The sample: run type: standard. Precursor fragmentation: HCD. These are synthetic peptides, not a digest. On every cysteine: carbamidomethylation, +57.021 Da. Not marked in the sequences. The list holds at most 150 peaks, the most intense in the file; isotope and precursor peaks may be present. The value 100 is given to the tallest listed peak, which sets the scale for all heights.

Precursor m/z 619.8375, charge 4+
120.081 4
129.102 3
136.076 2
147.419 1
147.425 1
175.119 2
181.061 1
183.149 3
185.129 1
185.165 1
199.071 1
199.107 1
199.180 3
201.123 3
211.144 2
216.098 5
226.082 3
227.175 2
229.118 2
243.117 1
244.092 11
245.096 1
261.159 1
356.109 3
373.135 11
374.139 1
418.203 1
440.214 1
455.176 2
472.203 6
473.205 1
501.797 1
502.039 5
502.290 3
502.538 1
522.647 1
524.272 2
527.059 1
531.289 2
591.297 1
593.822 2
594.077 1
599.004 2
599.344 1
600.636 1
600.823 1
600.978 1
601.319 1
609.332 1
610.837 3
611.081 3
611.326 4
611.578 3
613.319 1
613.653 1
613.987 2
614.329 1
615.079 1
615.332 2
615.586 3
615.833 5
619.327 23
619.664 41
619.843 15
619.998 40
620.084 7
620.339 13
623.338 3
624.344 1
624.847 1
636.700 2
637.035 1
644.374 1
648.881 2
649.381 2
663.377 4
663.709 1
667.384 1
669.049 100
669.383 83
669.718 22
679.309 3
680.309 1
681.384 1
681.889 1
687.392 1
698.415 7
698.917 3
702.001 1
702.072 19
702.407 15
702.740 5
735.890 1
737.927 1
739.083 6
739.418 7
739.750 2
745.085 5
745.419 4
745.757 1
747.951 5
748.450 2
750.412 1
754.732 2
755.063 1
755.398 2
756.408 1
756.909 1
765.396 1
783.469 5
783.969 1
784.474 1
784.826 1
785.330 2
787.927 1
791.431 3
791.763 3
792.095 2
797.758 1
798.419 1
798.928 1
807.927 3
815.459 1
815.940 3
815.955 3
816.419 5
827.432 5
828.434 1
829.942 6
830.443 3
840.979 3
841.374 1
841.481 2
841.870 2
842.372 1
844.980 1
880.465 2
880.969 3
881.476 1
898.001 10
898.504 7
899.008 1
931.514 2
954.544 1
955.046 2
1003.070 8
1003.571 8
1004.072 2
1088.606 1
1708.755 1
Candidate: NEEVPINDAVVFRVHLLLGGER [0.99]
Mods: none
Theoretical neutral mass: 2475.3234 Da
Error: -1.0 ppm
Backbone bonds with an ion: 14 of 21
Peak annotations:
y18^3+ 669.049
y18^3+ M+1 669.383
y18^3+ M+2 669.718
y19^3+ 702.072
y19^3+ M+1 702.407
b3 373.135
b2 244.092
y16^2+ 898.001
y18^2+ M+1 1003.571
y18^2+ 1003.070
y12^2+ 698.415
y16^2+ M+1 898.504
b4 472.203
y19^3+ M+2 702.740
a2 216.098
y14^2+ 783.469
y20^3+ 745.085
p-NH3^4+ M+1 615.833
y13^2+ 747.951
y20^3+ M+1 745.419
Imm-F 120.081
p-NH3^4+ 615.586
y12^2+ M+1 698.917
LL-CO internal 199.180
b2-H2O 226.082
EV-CO internal 201.123
b3-NH3 356.109
y15^2+ 840.979
PI-CO internal 183.149
y11^2+ 648.881
LL internal 227.175
p-H2O^4+ 615.332
y18^2+ M+2 1004.072
y15^2+ M+1 841.481
y5 531.289
y13^2+ M+1 748.450
EV internal 229.118
y17^3+ 636.700
b4-NH3 455.176
PI internal 211.144
y17^2+ M+1 955.046
y11^2+ M+1 649.381
y1 175.119
y16^3+ 599.004
y6 644.374
PIND internal 440.214
y14^3+ 522.647
y16^3+ M+1 599.344
y17^2+ 954.544
y16^2+ M+2 899.008
y4 418.203
y14^2+ M+1 783.969
y14^2+ M+2 784.474
b3 M+1 374.139
b2 M+1 245.096
y20^3+ M+2 745.757
b4 M+1 473.205
y17^3+ M+1 637.035